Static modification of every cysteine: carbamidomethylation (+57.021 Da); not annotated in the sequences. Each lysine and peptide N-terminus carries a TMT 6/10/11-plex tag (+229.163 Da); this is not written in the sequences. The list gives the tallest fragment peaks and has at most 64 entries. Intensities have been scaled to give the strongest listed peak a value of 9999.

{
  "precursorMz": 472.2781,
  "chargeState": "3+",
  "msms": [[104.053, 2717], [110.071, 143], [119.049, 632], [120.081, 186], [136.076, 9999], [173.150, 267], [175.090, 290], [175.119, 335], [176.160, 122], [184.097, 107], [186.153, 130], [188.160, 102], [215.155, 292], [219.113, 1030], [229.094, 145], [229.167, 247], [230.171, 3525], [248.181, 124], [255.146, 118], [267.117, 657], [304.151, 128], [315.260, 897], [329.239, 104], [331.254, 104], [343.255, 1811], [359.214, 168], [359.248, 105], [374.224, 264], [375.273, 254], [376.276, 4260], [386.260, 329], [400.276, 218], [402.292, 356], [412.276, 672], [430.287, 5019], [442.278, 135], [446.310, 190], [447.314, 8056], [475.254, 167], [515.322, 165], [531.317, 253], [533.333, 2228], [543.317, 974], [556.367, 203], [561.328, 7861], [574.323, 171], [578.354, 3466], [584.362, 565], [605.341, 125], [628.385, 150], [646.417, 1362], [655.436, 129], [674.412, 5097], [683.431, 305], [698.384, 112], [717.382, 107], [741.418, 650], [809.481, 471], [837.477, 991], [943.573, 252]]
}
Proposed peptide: ISMLYMAK, probability 99%
Formula: C59[13C]8H113N11[15N]2O15S2 | Theoretical neutral mass: 1413.8130 Da | Mass error: -0.3 ppm | Backbone bonds with an ion: 7 of 7 | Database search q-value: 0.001 | Species: Homo sapiens
Fragment matches: Y immonium (136.076), y2 (447.314), b3 (561.328), b4 (674.412), b2 (430.287), y1 (376.276), cleaved tag (230.171), y3 (578.354), M immonium (104.053), a3 (533.333), b1 (343.255), a4 (646.417), b5 (837.477), b3-H2O (543.317), a1 (315.260), b2-H2O (412.276), y4 (741.418), a5 (809.481), a2 (402.292), y1-NH3 (359.248)

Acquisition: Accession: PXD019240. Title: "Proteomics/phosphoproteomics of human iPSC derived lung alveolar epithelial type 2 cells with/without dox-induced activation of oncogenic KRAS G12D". Source species: Homo sapiens. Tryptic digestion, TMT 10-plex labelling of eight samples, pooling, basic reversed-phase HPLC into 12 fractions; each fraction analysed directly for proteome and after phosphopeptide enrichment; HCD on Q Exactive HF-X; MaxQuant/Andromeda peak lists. Proteins were cut into peptides with trypsin. MS instrument: Q Exactive HF-X. The peak lists were processed by MaxQuant, which moves fragments of known charge to their 1+ m/z.